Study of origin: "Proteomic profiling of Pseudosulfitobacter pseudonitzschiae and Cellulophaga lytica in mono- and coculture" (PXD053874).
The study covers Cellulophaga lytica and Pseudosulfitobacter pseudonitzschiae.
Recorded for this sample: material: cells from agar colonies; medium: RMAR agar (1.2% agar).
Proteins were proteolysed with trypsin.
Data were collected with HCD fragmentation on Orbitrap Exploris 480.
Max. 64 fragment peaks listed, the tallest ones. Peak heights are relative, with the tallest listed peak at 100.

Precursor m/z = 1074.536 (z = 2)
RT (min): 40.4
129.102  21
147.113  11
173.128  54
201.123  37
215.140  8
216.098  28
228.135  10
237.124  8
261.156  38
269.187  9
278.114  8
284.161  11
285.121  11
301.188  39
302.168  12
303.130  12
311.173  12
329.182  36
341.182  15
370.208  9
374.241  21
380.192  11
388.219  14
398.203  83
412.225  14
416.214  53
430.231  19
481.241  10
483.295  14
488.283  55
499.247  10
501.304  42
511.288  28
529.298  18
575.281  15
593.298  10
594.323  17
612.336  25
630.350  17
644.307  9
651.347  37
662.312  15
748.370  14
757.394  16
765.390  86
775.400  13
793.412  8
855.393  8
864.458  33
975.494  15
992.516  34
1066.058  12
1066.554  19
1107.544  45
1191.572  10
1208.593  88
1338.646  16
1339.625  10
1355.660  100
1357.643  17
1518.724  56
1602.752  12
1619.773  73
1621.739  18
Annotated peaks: y1 at 147.113, y2 at 261.156, y3 at 374.241, y4 at 488.283, y5 at 651.347, y6 at 765.390, y7 at 864.458, y8 at 992.516, y9 at 1107.544, y10 at 1208.593, y11 at 1355.660, y12 at 1518.724, y13 at 1619.773, b2 at 201.123, b3 at 302.168, b5 at 416.214, b6 at 529.298, b7 at 630.350, b8 at 793.412, y1-18 at 129.102, y6-17 at 748.370, y8-17 at 975.494, y10-17 at 1191.572, y11-17 at 1338.646, y13-17 at 1602.752, b3-18 at 284.161, b4-18 at 341.182, b5-18 at 398.203, b6-18 at 511.288, b7-18 at 612.336, b8-18 at 775.400, a2 at 173.128, a5 at 388.219, a6 at 501.304, IT internal at 215.140, TGG internal at 216.098, QV internal at 228.135, NY internal at 278.114, ITGG internal at 329.182
Peptide call: SITGGITYFTDQVNYNLNK
Chance of being right: 99%
Mods: none; Monoisotopic mass: 2147.0535 Da; Share of listed intensity explained: 79%; Source protein: Peptidase S8 and S53 subtilisin kexin sedolisin (Celly_1303, F0RH90); Protein's organism: Cellulophaga lytica